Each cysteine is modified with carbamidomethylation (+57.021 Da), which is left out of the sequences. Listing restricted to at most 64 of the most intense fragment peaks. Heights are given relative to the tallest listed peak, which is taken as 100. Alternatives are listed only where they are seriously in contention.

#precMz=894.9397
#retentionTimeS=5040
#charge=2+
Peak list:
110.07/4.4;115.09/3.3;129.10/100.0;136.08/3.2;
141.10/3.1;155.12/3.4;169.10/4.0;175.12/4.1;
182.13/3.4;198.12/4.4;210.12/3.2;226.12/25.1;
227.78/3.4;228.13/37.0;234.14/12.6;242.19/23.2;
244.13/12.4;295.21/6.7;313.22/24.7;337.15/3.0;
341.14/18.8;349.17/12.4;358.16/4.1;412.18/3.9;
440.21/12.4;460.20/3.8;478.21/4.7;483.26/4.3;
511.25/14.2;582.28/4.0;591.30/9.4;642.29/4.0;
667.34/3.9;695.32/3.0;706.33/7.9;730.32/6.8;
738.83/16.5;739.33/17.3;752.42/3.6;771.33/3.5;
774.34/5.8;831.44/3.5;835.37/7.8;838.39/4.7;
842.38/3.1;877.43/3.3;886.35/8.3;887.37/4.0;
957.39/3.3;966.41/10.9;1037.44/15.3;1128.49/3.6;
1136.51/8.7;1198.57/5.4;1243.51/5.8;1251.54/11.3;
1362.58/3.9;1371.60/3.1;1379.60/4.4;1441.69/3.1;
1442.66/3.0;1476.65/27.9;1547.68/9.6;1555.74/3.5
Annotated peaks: 234.14 is y2 +KS; 349.17 is y3 +D; 478.21 is y4 +E; 591.30 is y5 +L; 706.33 is y6 +D; 835.37 is y7 +E; 966.41 is y8 +M; 1037.44 is y9 +A; 1136.51 is y10 +V; 1251.54 is y11 +D; 1379.60 is y12 +Q; 1476.65 is y13 +P; 738.83 is y13^2; 1547.68 is y14 +A; 774.34 is y14^2; 838.39 is y15^2 +K; 242.19 is b2 +IK; 313.22 is b3 +A; 752.42 is b7; 1198.57 is b11; 1555.74 is b14 +LED; 460.20 is y4-H2O; 1362.58 is y12-NH3; 730.32 is y13-NH3^2; 295.21 is b3-H2O; 141.10 is int. AP-CO; 169.10 is int. AP; 198.12 is int. PQ-CO; 226.12 is int. PQ; 244.13 is int. DK; 341.14 is int. PQD; 358.16 is int. EDL; 412.18 is int. APQD; 440.21 is int. PQDV; 511.25 is int. PQDVA; 642.29 is int. PQDVAM; 739.33 is y13^2+i
Rank 1: IKAPQDVAMEDLEDKS
Confidence in the match: very high
PTMs: none
Chemical formula: C75H125N19O29S
Error: +2.1 ppm
Source protein: Uncharacterized protein C11orf98 homolog (Q9D937)
Position in protein: 108-123
Species: Mus musculus
Observed mass: 1787.865 Da

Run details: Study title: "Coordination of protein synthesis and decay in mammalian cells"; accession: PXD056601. Source organism: Mus musculus. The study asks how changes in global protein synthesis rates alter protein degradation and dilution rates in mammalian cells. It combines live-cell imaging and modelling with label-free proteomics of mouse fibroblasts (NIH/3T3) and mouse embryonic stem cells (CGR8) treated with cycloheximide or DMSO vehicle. Digestion protease: trypsin. Data were collected with HCD fragmentation on Orbitrap Exploris 480.